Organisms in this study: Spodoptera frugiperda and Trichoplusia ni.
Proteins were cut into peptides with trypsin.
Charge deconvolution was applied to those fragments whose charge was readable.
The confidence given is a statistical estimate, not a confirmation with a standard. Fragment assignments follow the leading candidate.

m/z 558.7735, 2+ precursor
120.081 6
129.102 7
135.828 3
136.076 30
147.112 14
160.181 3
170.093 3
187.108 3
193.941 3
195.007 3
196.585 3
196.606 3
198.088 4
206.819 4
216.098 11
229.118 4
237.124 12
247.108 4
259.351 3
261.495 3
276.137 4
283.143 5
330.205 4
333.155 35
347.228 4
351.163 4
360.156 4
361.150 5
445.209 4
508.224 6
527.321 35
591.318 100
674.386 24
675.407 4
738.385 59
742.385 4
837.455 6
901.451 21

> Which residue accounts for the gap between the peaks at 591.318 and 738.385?
The two peaks differ by 147.067; this matches phenylalanine (F), residue mass 147.068.

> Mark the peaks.
y5+: 591.32
y6+: 738.39
y5-CH4SO+: 527.32
imm. Y: 136.08
y6-CH4SO+: 674.39
y7+: 901.45
y1+: 147.11
b3+: 216.10
y1-H2O+: 129.10
y7-CH4SO+: 837.46
imm. F: 120.08
b4-H2O+: 361.15
internal-PM[Oxidation]TV: 445.21
b3-H2O+: 198.09
y3-NH3+: 330.21
y3+: 347.23

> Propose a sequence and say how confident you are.
GGTYFPM[Oxidation]TVK
Match confidence: very high

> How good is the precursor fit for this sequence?
The calculated value is m/z 558.7733, and the resulting error is +0.3 ppm.

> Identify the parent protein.
Probable methylcrotonoyl-CoA carboxylase beta chain, mitochondrial (SFRICE_001014, A0A2H1UZQ6, Spodoptera frugiperda), residues 132 to 141 (not unique: other genes encoding it, 2).